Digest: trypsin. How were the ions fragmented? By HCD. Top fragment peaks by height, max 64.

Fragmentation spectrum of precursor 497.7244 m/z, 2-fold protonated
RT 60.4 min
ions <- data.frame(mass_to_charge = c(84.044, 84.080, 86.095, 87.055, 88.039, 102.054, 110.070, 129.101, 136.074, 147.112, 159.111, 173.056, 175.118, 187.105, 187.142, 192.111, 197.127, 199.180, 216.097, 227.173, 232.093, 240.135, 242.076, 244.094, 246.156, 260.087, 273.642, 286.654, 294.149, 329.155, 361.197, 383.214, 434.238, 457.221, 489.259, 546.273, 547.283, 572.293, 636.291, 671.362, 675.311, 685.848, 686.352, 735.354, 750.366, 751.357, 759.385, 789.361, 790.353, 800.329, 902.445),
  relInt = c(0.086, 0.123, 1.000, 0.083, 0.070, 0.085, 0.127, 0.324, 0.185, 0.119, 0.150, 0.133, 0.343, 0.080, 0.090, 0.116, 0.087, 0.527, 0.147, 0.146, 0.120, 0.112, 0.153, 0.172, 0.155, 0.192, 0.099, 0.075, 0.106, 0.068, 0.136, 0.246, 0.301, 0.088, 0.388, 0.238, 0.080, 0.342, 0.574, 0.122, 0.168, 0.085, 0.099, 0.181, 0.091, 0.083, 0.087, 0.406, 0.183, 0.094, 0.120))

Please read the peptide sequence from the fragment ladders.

The uncharged mass of the precursor at m/z 497.7244 (2+) is 993.434 Da.

y series | from C-terminus | start H2O + H+ (19.018):
y1 175.118: +156.100 = R
y2 361.197: +186.079 = W
y3 489.259: +128.062 = Q
y4 636.291: +147.032 = M(+15.99)
y5 735.354: +99.063 = V
MH+ - last y ion: 259.09 = a gap that could be M + Q

The b ladder begins at 1.007 (a proton) and is read from the N-terminus:
b2 173.056: +172.049 = a gap that could be D + G
b3 260.087: +87.031 = S

Result: <gap 172.049>SVM[Oxidation]QWR, incomplete where a mass is shown.

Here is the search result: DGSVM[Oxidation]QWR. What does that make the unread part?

DG accounts for the 172.049 gap (calc. 172.048).
The whole peptide comes to 993.434 Da, against 993.434 measured.

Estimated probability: 99%
Annotation:
* 84.04 = imm. Q-NH3
* 88.04 = a1+
* 173.06 = b2+
* 175.12 = y1+
* 232.09 = a3+
* 242.08 = b3-H2O+
* 260.09 = b3+
* 361.20 = y2+
* 489.26 = y3+
* 572.29 = y4-CH4SO+
* 636.29 = y4+
* 671.36 = y5-CH4SO+
* 735.35 = y5+